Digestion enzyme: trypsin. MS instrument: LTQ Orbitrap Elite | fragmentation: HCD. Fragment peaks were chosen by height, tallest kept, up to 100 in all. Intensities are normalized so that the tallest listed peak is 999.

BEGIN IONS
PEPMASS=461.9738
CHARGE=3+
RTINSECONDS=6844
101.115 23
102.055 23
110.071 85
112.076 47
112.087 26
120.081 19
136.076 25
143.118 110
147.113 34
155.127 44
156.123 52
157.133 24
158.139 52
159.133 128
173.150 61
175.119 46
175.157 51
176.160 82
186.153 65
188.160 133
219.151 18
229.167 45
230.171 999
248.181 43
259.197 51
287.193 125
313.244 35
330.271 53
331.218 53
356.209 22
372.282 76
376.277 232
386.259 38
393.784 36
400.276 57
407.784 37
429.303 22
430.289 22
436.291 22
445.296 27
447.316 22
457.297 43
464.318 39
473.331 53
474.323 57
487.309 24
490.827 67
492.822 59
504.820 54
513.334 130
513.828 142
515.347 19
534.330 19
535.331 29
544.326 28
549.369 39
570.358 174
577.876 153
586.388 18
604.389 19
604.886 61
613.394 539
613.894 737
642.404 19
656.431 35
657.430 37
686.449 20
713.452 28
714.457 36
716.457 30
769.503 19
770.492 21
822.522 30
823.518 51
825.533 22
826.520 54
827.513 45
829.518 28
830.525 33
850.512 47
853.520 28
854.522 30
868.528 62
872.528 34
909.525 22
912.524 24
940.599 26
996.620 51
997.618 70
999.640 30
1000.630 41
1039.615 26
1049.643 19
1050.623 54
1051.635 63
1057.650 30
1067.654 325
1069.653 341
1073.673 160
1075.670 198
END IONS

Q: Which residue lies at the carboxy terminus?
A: It is lysine (K).

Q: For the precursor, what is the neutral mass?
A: The m/z less the proton mass (1.00728), all multiplied by 3, is 1382.900 Da.

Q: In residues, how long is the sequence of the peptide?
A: 7 amino acid residues.

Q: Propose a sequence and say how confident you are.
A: (tmt)-GLGK(tmt)GHK(tmt), 0.99

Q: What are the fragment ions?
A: y1 = 376.28; y2 = 513.33; y3 = 570.36; y4++ = 464.32; y5++ = 492.82; y6++ = 549.37; b1 = 287.19; b2 = 400.28; b3 = 457.30; b4++ = 407.78; b5++ = 436.29; b6++ = 504.82; a1 = 259.20; a2 = 372.28; a3 = 429.30; Imm-H = 110.07; intact tag = 230.17

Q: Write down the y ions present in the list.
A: y1, y2, y3, y4, y5 and y6.